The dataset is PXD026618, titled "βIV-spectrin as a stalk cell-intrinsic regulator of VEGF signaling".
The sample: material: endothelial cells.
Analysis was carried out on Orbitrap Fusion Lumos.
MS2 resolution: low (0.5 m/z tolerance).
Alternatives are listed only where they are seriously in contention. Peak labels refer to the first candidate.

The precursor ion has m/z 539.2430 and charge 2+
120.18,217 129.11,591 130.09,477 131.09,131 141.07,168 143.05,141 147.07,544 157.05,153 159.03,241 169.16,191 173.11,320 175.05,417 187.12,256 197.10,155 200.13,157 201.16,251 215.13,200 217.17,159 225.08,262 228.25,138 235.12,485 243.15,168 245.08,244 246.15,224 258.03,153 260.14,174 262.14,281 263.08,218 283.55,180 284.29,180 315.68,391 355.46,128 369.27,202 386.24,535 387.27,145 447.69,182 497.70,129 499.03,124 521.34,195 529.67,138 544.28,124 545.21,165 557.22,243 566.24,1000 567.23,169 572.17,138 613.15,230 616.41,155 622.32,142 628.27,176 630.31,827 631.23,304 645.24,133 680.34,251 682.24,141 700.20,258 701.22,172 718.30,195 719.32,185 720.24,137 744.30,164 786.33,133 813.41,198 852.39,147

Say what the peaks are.
175.05 = y1, 386.24 = y3, 630.31 = y5, 315.68 = y5++, 744.30 = y6, 187.12 = b2, 545.21 = b5, 157.05 = y1-H2O, 169.16 = b2-H2O, 159.03 = a2, 120.18 = imm F, 387.27 = y3 13C, 631.23 = y5 13C

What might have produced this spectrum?
ADFNPM(+15.99)PNR, high

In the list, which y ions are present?
y1, y3, y5 and y6.

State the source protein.
Nischarin (Nisch, Q80TM9), residues 922 to 930.

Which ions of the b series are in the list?
b2 and b5.